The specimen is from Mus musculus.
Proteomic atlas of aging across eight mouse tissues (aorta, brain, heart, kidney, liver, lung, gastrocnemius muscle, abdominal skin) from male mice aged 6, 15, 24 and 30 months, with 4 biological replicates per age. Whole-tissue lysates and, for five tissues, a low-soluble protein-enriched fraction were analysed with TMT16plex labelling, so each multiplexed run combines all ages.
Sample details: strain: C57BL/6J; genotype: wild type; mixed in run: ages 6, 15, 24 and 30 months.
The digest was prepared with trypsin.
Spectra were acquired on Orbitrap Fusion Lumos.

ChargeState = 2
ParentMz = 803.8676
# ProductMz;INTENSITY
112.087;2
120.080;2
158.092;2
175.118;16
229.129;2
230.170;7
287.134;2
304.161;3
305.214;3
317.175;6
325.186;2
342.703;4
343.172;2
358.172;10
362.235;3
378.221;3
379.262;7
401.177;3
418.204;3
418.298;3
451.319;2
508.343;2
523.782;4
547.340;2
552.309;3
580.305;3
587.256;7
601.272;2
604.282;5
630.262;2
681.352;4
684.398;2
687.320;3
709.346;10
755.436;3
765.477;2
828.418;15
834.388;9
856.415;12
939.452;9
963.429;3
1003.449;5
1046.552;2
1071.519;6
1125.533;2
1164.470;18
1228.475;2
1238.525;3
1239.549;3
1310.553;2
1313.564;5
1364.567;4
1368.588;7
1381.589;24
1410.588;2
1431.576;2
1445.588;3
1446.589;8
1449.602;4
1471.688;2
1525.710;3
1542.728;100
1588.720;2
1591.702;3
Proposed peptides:
* [+304.2071]-GW[+31.9898]EFM[+15.9949]WNER: 90%
Theoretical neutral mass: 1605.7207 Da | Cleavages seen: 8 of 8
Marked peaks:
| m/z | ion |
|---|---|
| 175.118 | y1+ |
| 828.418 | a4+ |
| 856.415 | b4+ |
| 709.346 | b3+ |
| 834.388 | y6-CH4SO+ |
| 939.452 | b5-CH4SO+ |
| 587.256 | y4-NH3+ |
| 604.282 | y4+ |
| 1003.449 | b5+ |
| 681.352 | a3+ |
| 401.177 | y3-NH3+ |
| 305.214 | whole tag |
| 580.305 | b2+ |
| 552.309 | a2+ |
| 418.204 | y3+ |
| 687.320 | y5-CH4SO+ |
| 304.161 | y2+ |
| 963.429 | y7-CH4SO+ |
| 362.235 | b1+ |
| 120.080 | imm(F) |
| 158.092 | y1-NH3+ |
| 1228.475 | y8-NH3+ |
| 287.134 | y2-NH3+ |
| 1125.533 | b6-CH4SO+ |
| 112.087 | imm(R-NH3) |